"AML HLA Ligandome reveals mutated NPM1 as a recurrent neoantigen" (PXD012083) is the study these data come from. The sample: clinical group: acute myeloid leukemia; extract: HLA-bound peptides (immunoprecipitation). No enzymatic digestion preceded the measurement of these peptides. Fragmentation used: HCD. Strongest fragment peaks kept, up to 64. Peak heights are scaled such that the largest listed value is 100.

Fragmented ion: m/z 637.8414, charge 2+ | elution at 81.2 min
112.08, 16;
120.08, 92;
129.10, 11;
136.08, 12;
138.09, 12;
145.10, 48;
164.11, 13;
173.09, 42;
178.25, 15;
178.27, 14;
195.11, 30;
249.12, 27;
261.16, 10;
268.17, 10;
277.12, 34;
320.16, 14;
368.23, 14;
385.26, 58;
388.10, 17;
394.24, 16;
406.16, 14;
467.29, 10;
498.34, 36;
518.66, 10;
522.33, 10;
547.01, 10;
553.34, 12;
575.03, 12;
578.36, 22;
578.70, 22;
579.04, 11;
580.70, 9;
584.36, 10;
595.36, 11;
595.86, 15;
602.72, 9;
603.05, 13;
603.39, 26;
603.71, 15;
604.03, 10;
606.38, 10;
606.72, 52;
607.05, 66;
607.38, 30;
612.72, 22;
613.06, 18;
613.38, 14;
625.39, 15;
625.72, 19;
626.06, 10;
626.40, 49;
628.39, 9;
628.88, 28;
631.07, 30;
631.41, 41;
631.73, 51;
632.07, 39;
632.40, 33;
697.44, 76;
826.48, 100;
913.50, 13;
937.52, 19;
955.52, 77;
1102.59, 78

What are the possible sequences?
TAFEEAQLPRL - secure, 99%

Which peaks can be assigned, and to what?
  120.08 immonium F
  145.10 a(2)+
  173.09 b(2)+
  249.12 internal FE-CO
  277.12 internal FE
  320.16 b(3)+
  368.23 y(3)-NH3+
  385.26 y(3)+
  406.16 internal FEE
  498.34 y(4)+
  626.40 y(5)+
  697.44 y(6)+
  826.48 y(7)+
  955.52 y(8)+
  1102.59 y(9)+

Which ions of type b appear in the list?
b2 and b3.

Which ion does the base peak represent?
The peak at m/z 826.48 is assigned to y(7)+, which represents the last 7 residues (EAQLPRL), charge 1+.

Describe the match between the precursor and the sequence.
The m/z should be 637.8406 in theory, so the error is +1.3 ppm.